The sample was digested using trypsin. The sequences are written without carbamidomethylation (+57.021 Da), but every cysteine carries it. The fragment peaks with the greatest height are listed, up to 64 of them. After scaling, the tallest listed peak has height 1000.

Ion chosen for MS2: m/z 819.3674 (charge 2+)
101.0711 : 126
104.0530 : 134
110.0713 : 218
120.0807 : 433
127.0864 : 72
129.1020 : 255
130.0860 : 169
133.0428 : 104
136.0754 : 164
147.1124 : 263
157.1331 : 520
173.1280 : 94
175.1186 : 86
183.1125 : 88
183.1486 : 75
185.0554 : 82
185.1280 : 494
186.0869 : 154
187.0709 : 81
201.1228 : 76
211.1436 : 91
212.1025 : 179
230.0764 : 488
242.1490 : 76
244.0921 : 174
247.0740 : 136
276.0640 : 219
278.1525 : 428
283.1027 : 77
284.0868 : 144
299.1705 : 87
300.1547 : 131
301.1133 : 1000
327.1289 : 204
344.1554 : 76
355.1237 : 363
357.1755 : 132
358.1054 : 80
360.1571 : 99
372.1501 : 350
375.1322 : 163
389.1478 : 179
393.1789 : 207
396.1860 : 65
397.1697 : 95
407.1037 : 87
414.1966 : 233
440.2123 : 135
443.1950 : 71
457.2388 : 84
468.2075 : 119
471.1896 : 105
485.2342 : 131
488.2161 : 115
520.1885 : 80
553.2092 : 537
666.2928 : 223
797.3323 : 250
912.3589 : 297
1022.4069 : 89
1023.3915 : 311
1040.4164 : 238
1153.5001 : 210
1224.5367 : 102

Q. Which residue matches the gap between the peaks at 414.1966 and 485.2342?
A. A residue mass of 71.0371, that of alanine (A), matches the observed gap of 71.0376.

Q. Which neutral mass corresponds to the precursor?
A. Applying (m/z − 1.00728) × 2 yields 1636.720 Da.

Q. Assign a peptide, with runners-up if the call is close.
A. IANDAIQDMLCDMK (99%)

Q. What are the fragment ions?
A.
imm. Q	101.0711
imm. M	104.0530
y1-H2O+	129.1020
y1-NH3+	130.0860
imm. C(cam)	133.0428
y1+	147.1124
a2+	157.1331
b2+	185.1280
int(AN)	186.0869
int(DA)	187.0709
int(ND)	230.0764
int(IQ)	242.1490
int(QD)	244.0921
int(DM)	247.0740
int(CD)	276.0640
y2+	278.1525
b3+	299.1705
int(DAI)	300.1547
int(AND)	301.1133
int(IQD)	357.1755
int(DML)	360.1571
int(ANDA)	372.1501
int(QDM)	375.1322
int(LCD)	389.1478
y3+	393.1789
b4-H2O+	396.1860
b4-NH3+	397.1697
int(CDM)	407.1037
b4+	414.1966
a5+	457.2388
b5-NH3+	468.2075
b5+	485.2342
int(IQDM)	488.2161
int(DMLC)	520.1885
y4+	553.2092
y5+	666.2928
y6+	797.3323
y7+	912.3589
y8-H2O+	1022.4069
y8-NH3+	1023.3915
y8+	1040.4164
y9+	1153.5001
y10+	1224.5367